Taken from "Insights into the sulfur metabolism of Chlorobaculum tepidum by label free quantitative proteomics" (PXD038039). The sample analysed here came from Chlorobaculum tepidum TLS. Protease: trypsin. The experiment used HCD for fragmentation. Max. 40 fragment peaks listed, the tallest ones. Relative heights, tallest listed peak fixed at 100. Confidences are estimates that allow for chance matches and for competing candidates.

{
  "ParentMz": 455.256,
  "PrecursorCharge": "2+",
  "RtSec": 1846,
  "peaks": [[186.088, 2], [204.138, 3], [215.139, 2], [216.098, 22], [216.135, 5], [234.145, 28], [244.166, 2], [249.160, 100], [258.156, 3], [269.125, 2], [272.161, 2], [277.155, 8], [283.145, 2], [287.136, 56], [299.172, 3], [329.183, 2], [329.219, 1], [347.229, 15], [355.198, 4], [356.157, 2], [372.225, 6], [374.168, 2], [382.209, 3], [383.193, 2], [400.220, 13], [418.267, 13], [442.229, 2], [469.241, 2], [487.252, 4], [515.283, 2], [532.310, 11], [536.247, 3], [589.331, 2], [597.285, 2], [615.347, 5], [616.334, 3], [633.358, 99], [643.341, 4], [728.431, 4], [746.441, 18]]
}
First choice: YITNALSK
Assignment confidence: 99%
Modified residues: none | Share of listed intensity explained: 90% | Bonds covered: 6 of 7 | Taxon: Chlorobaculum tepidum | Measured neutral mass: 908.497 Da
Labelled peaks:
186.088: int(NA)
215.139: int(IT)
216.098: int(TN)
216.135: y2-H2O
234.145: y2
249.160: a2
269.125: int(TNA-H2O)
272.161: int(ALS)
277.155: b2
287.136: int(TNA)
299.172: int(NAL)
329.183: int(ITN)
329.219: y3-H2O
347.229: y3
400.220: int(ITNA)
418.267: y4
515.283: y5-NH3
532.310: y5
615.347: y6-H2O
616.334: y6-NH3
633.358: y6
728.431: y7-H2O
746.441: y7